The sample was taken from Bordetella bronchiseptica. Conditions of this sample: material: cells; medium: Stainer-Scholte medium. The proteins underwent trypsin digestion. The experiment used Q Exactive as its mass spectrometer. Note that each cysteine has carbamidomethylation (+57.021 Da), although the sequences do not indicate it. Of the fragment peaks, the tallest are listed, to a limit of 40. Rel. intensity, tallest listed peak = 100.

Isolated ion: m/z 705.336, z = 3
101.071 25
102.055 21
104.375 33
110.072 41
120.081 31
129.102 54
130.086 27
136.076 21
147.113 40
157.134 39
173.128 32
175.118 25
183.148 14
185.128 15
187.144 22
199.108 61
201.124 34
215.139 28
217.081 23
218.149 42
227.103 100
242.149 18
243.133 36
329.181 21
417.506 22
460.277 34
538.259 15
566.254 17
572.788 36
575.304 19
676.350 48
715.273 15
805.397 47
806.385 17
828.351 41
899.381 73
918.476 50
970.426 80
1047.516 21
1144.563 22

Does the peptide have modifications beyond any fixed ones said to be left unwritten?
No modifications to list.

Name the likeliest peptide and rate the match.
AIEDHFDAAPELETDLEAK (0.99)

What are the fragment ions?
102.055: E immonium, 110.072: H immonium, 120.081: F immonium, 129.102: y1-H2O, 130.086: y1-NH3, 147.113: y1, 157.134: a2, 185.128: b2, 199.108: internal PE-CO, 201.124: y2-NH3, 215.139: internal IE-CO, 217.081: internal TD, 218.149: y2, 227.103: internal PE, 243.133: internal IE, 329.181: y3-H2O, 460.277: y4, 538.259: a5, 566.254: b5, 572.788: y10(2+), 575.304: y5, 676.350: y6, 805.397: y7, 828.351: b7, 899.381: b8, 918.476: y8, 970.426: b9, 1047.516: y9, 1144.563: y10

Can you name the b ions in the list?
b2, b5, b7, b8 and b9.

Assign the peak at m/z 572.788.
The ion at m/z 572.788 is y10(2+), corresponding to the last 10 residues (PELETDLEAK), charge 2+.